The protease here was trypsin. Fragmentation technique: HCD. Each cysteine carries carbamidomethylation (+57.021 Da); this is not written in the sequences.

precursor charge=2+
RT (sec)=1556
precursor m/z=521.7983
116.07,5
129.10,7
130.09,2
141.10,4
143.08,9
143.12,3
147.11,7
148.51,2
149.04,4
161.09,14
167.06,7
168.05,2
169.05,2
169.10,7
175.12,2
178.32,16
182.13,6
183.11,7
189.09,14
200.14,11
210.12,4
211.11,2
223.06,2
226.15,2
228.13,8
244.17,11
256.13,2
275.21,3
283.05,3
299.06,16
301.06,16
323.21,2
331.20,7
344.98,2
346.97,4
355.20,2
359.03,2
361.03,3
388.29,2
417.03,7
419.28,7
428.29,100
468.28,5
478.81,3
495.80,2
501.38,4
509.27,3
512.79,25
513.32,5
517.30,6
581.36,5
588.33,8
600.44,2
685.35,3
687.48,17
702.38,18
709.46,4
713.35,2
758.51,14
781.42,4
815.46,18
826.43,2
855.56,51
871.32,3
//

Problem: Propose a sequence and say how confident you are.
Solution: QVINASVSPK
Confidence in the match: 0.99

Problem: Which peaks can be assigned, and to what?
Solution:
129.10 y1-18
130.09 y1-17
147.11 y1
200.14 a2
210.12 b2-18
211.11 b2-17
226.15 y2-18
228.13 b2
244.17 y2
323.21 b3-18
331.20 y3
509.27 b5-17
512.79 p-18^2
517.30 y5
588.33 y6
685.35 y7-17
702.38 y7
781.42 b8-18
815.46 y8
Probable co-eluting peptide: STPASVLLKK, 2+, precursor 522.33. Ions: b2 189.09, y2 275.21, y3 388.29, y4 501.38, y5 600.44, y6 687.48, y7 758.51, y8 855.56